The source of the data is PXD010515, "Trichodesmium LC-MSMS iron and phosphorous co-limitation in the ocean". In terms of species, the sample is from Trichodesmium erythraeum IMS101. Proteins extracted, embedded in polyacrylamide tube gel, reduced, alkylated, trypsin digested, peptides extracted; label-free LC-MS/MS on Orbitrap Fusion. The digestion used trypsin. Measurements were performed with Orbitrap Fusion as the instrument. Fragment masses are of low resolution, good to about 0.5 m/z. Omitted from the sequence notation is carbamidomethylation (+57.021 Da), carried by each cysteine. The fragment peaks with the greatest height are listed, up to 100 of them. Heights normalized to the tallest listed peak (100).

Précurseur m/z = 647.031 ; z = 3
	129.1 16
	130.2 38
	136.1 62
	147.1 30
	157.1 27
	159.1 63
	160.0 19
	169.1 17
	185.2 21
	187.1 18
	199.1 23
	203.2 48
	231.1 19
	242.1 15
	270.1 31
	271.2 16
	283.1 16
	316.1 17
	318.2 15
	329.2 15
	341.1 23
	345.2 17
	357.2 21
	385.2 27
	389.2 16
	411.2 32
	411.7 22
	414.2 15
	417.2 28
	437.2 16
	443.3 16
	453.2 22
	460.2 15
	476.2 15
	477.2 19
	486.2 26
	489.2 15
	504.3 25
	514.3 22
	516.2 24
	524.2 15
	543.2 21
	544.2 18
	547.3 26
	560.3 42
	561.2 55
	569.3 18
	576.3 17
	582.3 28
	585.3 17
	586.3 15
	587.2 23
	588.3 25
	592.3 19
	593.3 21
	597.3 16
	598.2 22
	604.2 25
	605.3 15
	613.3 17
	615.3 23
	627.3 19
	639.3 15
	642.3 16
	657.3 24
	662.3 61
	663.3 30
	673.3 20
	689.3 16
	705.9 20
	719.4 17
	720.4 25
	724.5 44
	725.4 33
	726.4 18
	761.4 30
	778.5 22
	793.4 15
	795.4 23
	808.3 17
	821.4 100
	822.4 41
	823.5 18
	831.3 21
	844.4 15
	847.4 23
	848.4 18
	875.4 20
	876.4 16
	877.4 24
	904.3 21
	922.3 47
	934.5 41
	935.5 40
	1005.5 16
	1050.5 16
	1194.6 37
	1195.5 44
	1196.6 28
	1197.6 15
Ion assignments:
157.1,b2 or y1-H2O
385.2,y3
411.2,y7++
414.2,b5
514.3,y4
560.3,b11++
582.3,y10++
627.3,y5
724.5,y6
821.4,y7
822.4,y7 M+1
877.4,b9
934.5,y8
1005.5,b10
Call: VGVGTPHQTQIPPLELPR 99%
Modifications: none; Molecular formula: C87H143N25O25; Theoretical neutral mass: 1938.0687 Da; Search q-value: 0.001; Neutral mass: 1938.071 Da; Residues the ladder does not order: V1-T5, P6-Q8, L16-R18